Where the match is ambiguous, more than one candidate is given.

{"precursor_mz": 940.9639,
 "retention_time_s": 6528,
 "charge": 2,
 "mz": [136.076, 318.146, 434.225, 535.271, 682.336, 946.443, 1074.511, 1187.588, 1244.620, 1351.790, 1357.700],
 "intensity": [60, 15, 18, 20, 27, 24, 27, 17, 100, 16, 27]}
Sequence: ATYSTLGLQTYFTTGEK (99%)
Modifications: none
Calculated monoisotopic mass: 1879.9204 Da
Share of listed intensity explained: 96%
Bonds covered: 8 of 16
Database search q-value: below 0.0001
Protein: Obg-like ATPase 1 (CHLRE_13g562150v5, A0A2K3CYZ7)
Residues: 312-328
Precursor neutral mass: 1879.913 Da
Ions assigned: [(136.076, "imm. Y"), (318.146, "b3-H2O+"), (434.225, "y4+"), (535.271, "y5+"), (682.336, "y6+"), (946.443, "y8+"), (1074.511, "y9+"), (1187.588, "y10+"), (1244.620, "y11+"), (1357.700, "y12+")]

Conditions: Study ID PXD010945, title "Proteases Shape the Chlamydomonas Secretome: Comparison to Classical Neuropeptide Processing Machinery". The sample originates from Chlamydomonas reinhardtii. Conditions of this sample: material: soluble secretome of mating gametes; extract: SDS-PAGE gel slice, tryptic digest. Digestion enzyme: trypsin. Mass spectrometer used: Orbitrap Fusion.